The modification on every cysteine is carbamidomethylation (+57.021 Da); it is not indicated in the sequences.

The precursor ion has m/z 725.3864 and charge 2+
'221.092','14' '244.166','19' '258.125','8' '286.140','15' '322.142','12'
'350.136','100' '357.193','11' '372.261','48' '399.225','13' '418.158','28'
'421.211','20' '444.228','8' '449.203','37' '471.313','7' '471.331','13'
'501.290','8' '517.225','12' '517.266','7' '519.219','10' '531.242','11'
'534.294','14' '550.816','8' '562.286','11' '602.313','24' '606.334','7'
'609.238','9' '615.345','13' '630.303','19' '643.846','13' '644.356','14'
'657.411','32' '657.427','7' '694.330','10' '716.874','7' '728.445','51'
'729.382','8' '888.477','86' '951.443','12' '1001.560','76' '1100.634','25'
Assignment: YGEVLCAWVKPK (secure)
Modifications: only the fixed ones; Formula: C68H104N16O17S; Calculated monoisotopic mass: 1448.7486 Da; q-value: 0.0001
Annotation: 221.092 is b2; 244.166 is y2; 258.125 is internal-AW; 286.140 is internal-GEV; 322.142 is a3; 350.136 is b3; 357.193 is internal-AWV; 372.261 is y3; 399.225 is internal-GEVL; 418.158 is internal-CAW; 421.211 is a4; 444.228 is internal-VLCA; 449.203 is b4; 471.331 is y4; 501.290 is y8++; 517.225 is internal-CAWV; 531.242 is internal-LCAW; 534.294 is a5; 550.816 is y9++; 562.286 is b5; 606.334 is y10-H2O++; 615.345 is y10++; 643.846 is y11++; 657.411 is y5; 716.874 is p-NH3++; 728.445 is y6; 888.477 is y7; 1001.560 is y8; 1100.634 is y9

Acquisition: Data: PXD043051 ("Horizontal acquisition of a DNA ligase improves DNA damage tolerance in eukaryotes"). Sample source (organism): Adineta vaga. Conditions of this sample: material: whole animal soluble protein extract. Protease: trypsin. For these measurements the instrument was timsTOF Pro.